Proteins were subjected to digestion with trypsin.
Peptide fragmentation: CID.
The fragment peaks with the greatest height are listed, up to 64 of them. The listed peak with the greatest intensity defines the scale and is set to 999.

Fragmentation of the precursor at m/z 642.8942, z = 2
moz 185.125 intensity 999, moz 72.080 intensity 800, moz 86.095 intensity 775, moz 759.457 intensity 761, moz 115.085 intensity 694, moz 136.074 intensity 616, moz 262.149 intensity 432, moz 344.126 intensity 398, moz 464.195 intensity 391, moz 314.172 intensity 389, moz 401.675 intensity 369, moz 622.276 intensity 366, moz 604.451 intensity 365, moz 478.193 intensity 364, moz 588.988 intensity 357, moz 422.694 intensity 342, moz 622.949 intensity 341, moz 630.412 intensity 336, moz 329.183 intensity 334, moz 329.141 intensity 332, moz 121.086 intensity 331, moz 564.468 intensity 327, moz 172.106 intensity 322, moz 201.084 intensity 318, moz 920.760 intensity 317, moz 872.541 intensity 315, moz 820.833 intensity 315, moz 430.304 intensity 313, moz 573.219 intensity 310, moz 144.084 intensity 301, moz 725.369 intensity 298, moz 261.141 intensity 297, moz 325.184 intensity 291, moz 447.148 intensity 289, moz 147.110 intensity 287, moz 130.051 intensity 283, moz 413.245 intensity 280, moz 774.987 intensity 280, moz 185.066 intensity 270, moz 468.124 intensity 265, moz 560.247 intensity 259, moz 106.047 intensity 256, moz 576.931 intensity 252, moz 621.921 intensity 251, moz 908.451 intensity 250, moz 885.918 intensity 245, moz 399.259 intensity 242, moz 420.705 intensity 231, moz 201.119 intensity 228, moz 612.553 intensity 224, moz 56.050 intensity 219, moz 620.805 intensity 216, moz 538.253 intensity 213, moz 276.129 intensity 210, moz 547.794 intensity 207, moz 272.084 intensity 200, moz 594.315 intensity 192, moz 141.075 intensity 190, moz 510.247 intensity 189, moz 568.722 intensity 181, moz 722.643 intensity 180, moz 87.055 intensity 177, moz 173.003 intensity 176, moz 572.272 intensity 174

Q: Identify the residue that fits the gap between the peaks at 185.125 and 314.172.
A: The observed gap, 129.047, agrees with the residue mass of glutamate (E), 129.043.

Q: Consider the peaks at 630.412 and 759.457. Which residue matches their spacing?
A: A difference of 129.045 is observed; it matches glutamate (E), residue mass 129.043.

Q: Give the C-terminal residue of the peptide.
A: K, lysine.

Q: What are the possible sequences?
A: {"IAEVLESLGLIK": "99%"}

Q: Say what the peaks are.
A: 72.08 = V immonium, 86.10 = L/I immonium, 147.11 = y1, 185.13 = b2, 314.17 = b3, 413.25 = b4, 430.30 = y4, 630.41 = y6, 759.46 = y7, 872.54 = y8

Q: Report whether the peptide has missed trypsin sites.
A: It has none.

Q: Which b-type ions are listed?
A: b2, b3 and b4.